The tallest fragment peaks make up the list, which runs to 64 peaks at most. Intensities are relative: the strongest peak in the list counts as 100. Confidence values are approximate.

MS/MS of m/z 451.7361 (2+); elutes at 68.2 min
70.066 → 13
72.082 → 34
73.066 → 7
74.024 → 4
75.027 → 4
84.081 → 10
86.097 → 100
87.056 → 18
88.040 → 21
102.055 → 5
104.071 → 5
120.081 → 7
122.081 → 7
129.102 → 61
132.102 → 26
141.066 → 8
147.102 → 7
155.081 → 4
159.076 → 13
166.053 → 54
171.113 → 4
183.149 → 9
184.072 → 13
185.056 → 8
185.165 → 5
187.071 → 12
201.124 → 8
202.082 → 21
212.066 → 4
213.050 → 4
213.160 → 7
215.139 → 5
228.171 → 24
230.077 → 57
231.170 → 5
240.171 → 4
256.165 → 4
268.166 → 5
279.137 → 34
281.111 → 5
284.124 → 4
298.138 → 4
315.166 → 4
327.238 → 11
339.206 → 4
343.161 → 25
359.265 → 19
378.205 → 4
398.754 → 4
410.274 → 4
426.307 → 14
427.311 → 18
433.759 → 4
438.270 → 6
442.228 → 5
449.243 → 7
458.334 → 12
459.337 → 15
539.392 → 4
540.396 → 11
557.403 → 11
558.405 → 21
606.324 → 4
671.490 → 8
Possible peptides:
- GEGPIAVIM[Oxidation] (confidence 99%)
Precursor error: -0.3 ppm
Cleavages seen: 5 of 8
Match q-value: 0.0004
Protein match: Probable ATP-dependent RNA helicase DDX46 (DDX46, Q7L014)
Location: 443-451
Order taken from the database: G1-E2, G3-I5
Labelled peaks: 70.066 -> Imm-P, 72.082 -> Imm-V, 86.097 -> Imm-L/I, 102.055 -> Imm-E, 159.076 -> a2+, 166.053 -> y1+, 187.071 -> b2+, 215.139 -> y2-CH4SO+, 268.166 -> int. GPI, 279.137 -> y2+, 284.124 -> int. EGP, 339.206 -> int. GPIA, 378.205 -> y3+, 449.243 -> y4+, 606.324 -> b7-H2O+
Likely also present: NDIVVKVL, 2+, precursor 450.28. Ions: 132.102 -> y1+, 230.077 -> b2+, 231.170 -> y2+, 343.161 -> b3+, 359.265 -> y3+, 442.228 -> b4+, 458.334 -> y4+, 557.403 -> y5+

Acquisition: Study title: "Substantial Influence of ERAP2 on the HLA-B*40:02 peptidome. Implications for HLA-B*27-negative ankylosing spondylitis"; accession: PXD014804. Sample origin: Homo sapiens. Experimental condition: strain: HMy2.C1R transfected with HLA-B*40:02; material: B lymphoblastoid cells; extract: HLA class I-bound peptides (W6/32 immunoaffinity, acid elution). Undigested sample; no protease applied. Data were collected with HCD fragmentation on Q Exactive.